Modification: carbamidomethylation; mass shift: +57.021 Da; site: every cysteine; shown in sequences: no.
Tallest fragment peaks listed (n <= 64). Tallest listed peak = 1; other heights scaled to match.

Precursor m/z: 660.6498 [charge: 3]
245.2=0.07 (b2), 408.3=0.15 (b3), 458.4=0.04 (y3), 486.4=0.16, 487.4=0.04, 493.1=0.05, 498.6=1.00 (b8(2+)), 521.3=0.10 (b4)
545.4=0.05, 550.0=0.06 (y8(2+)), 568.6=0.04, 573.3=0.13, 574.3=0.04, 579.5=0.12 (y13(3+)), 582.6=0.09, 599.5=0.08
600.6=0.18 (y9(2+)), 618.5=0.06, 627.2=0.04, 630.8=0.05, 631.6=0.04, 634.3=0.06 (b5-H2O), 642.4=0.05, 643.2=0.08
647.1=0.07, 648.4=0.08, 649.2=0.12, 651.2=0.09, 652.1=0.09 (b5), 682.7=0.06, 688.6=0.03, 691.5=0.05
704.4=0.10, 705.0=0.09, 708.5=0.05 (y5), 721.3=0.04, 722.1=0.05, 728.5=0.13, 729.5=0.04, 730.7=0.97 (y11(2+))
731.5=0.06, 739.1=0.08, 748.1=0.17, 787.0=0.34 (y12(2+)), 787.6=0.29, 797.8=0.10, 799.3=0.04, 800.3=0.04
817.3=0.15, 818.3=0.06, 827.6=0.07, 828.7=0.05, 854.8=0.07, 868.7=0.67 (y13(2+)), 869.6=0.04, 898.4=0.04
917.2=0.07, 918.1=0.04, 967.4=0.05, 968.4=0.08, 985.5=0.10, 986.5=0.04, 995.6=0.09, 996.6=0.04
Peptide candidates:
  DEYLMETNYLHIWPR: near certain, 99%
PTMs: none
Molecular formula: C91H130N22O26S
Share of listed intensity explained: 51%
Cleavages seen: 9 of 14
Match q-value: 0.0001
Measured neutral mass: 1978.928 Da
Residues whose order the peaks leave open: D1-E2, Y9-L10, H11-I12, W13-R15

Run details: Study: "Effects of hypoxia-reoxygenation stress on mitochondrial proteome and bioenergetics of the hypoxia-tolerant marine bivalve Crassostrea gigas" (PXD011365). Source species: Magallana gigas. Experimental condition: material: gill mitochondria; extract: phosphoprotein-enriched mitochondrial proteins. Enzymatic digestion was performed using trypsin. Low-resolution MS/MS; allow 0.5 m/z on fragment masses.